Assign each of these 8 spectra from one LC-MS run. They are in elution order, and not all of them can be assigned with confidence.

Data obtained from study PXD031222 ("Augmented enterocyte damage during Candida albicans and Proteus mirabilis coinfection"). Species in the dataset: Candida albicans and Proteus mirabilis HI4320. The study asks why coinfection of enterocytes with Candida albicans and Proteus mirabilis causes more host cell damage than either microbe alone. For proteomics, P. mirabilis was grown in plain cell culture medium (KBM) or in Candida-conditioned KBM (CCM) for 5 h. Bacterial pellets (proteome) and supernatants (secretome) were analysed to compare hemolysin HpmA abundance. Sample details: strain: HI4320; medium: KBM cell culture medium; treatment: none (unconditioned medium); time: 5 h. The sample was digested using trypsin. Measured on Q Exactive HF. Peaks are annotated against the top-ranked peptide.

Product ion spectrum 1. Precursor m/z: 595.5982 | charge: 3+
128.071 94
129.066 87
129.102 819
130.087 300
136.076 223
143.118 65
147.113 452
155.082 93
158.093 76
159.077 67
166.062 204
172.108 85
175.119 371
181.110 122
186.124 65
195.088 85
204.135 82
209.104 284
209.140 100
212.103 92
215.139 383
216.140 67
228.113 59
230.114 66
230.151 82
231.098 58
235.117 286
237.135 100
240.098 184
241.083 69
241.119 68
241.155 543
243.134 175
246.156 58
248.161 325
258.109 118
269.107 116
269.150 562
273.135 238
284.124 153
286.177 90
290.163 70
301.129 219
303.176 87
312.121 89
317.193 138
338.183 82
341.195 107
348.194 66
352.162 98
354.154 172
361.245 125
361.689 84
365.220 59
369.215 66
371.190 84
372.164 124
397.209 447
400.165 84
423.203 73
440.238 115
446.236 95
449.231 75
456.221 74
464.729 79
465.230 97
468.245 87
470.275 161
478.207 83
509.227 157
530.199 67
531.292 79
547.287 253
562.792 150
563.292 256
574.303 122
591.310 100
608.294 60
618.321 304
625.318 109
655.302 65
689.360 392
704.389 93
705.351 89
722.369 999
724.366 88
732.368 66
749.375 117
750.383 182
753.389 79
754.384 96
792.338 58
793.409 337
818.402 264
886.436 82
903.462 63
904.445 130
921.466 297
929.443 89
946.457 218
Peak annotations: no ion series assigned
First choice: unassigned
Observed mass: 1783.773 Da

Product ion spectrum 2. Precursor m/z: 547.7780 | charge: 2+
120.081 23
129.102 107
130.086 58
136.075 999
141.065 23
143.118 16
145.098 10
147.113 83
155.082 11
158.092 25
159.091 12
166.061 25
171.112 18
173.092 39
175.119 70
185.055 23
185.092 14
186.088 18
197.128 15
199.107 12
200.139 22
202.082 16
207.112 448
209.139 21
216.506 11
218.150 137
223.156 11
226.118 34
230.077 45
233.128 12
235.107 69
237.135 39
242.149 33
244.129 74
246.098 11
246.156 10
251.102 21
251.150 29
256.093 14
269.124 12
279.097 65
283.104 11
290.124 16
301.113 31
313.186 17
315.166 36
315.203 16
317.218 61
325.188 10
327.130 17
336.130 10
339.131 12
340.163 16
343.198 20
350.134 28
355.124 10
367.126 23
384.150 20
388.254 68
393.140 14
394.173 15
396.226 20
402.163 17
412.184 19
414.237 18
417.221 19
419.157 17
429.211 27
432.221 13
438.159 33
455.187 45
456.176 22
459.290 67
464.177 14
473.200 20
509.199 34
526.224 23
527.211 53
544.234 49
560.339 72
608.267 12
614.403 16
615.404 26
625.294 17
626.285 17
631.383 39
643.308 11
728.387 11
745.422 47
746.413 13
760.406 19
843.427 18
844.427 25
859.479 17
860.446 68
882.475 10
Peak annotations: no ion series assigned
First choice: no confident match
Observed mass: 1093.541 Da

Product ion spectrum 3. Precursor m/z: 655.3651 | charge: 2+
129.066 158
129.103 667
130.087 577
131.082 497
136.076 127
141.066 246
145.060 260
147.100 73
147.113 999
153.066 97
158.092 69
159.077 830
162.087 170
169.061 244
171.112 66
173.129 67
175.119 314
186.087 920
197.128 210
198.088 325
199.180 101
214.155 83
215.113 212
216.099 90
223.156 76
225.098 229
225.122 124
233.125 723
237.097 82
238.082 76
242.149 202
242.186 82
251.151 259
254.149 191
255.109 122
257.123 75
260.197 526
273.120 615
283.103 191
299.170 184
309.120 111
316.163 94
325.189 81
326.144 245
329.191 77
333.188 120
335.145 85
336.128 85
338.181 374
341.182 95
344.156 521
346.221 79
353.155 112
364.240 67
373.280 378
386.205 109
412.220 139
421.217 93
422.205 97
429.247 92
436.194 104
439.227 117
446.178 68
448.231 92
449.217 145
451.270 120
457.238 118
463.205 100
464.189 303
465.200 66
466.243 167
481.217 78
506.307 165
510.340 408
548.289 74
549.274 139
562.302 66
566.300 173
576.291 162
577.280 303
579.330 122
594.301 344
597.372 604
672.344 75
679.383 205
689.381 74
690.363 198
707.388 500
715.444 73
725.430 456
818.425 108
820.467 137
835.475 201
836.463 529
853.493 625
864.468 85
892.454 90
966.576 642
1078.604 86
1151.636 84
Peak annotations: no ion series assigned
First choice: no confident match
Observed mass: 1308.716 Da

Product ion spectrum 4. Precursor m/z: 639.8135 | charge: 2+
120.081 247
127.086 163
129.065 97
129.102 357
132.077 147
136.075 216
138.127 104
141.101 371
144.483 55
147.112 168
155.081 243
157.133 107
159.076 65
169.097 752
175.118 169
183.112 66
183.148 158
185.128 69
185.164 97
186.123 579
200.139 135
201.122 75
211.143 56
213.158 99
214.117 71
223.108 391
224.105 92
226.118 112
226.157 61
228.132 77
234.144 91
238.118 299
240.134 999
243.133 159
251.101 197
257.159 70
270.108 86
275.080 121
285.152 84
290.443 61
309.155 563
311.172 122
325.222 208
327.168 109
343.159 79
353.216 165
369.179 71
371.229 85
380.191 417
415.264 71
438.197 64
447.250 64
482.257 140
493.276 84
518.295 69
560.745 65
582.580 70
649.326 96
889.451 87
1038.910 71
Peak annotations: {"y1": 147.11, "y2": 234.14, "y5": 447.25, "y6": 518.30, "y7": 649.33, "b2": 275.08, "y1-H2O": 129.10}
First choice: NC[+57.0215]LEIMAGGVSK (prob. 0.80); alternatively none of these (prob. 0.20)
Observed mass: 1277.612 Da

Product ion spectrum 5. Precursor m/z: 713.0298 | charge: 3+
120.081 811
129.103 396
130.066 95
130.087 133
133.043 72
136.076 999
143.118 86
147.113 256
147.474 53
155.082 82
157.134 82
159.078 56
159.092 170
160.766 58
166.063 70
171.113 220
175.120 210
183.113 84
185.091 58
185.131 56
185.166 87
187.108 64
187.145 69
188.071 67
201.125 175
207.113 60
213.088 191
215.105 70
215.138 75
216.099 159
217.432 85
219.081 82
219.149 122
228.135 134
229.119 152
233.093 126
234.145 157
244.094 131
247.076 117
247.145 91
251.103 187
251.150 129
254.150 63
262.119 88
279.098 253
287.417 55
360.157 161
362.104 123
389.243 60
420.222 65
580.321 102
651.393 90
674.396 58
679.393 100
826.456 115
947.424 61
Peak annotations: no ion series assigned
First choice: no peptide assigned
Observed mass: 2136.068 Da

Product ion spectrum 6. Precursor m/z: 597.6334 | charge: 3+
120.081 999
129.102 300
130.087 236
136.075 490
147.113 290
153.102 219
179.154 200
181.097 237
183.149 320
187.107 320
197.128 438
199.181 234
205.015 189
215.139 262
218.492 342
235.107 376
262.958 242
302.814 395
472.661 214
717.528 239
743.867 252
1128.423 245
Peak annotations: no ion series assigned
First choice: no reliable match
Observed mass: 1789.878 Da

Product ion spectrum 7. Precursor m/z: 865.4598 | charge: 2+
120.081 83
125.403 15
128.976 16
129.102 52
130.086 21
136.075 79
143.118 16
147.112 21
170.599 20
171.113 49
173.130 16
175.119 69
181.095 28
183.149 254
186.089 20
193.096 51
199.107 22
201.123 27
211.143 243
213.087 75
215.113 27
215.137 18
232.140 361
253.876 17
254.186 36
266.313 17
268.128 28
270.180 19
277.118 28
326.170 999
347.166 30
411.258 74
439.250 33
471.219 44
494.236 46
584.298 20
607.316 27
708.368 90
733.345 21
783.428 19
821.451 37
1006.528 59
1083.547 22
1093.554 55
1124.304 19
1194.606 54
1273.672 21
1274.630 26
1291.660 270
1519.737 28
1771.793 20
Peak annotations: no ion series assigned
First choice: unassigned
Observed mass: 1728.905 Da

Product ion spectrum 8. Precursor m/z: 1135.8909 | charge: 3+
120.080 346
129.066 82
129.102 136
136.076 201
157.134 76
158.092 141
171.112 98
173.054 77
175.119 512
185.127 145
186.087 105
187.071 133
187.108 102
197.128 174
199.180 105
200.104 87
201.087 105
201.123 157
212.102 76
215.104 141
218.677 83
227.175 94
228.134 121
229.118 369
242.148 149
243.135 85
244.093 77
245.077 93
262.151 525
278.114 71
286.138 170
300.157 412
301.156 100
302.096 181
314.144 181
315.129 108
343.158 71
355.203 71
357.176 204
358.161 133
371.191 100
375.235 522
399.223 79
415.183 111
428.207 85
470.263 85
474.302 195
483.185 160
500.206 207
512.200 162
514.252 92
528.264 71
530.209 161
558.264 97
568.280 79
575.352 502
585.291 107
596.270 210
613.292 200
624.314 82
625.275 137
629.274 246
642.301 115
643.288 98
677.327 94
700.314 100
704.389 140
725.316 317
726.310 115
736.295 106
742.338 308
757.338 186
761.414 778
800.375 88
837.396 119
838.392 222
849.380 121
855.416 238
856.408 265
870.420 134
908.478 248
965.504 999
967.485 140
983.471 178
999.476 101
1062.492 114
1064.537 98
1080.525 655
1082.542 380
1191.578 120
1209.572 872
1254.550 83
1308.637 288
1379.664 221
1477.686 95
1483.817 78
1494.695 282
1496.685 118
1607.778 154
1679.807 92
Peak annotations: no ion series assigned
First choice: unknown
Observed mass: 3404.651 Da